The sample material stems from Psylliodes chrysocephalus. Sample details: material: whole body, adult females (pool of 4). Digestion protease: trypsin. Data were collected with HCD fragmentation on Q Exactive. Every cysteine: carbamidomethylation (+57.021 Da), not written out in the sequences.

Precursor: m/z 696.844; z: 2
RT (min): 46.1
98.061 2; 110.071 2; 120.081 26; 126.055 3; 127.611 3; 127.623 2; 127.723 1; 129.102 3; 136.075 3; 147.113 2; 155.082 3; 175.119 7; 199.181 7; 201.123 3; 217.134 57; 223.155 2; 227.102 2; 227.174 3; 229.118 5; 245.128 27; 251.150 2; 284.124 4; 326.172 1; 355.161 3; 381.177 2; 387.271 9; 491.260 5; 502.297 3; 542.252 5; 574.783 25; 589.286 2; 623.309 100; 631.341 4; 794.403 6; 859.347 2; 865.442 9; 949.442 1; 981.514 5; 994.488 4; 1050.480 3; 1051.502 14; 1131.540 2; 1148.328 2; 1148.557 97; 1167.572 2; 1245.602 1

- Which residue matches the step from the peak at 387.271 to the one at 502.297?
  Gap 115.026: aspartate (D), residue mass 115.027.

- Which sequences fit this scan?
  1. FPPGEAYEDVIR: secure

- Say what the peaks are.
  {"623.309": "y11^2+", "1148.557": "y10", "217.134": "a2", "245.128": "b2", "120.081": "imm(F)", "574.783": "y10^2+", "1051.502": "y9", "387.271": "y3", "865.442": "y7", "175.119": "y1", "794.403": "y6", "994.488": "y8", "284.124": "internal PGE", "631.341": "y5", "155.082": "internal PG", "502.297": "y4", "136.075": "imm(Y)", "355.161": "internal PGEA", "381.177": "internal PPGE", "1131.540": "y10-NH3", "1245.602": "y11"}